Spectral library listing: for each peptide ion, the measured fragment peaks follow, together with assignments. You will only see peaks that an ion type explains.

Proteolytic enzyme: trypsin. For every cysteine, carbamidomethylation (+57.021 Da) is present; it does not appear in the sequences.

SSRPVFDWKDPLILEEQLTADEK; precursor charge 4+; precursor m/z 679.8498
102.0556 17 [imm(E)]
276.1517 31 [y2]
331.1670 20 [b3]
462.2172 47 [y4]
563.2673 100 [y5]
676.3448 88 [y6]
786.4144 28 [y7-H2O]
787.3771 29 [y7-NH3]
789.3857 59 [b7]
804.4089 33 [y7]
916.4407 20 [y8-NH3]
933.4580 31 [y8]
1062.5105 21 [y9]
1103.5613 14 [b9]
1218.5842 14 [b10]
1428.7385 23 [b12]
1541.7961 42 [b13]
1542.8000 70 [b13 M+1]
Confidence: confident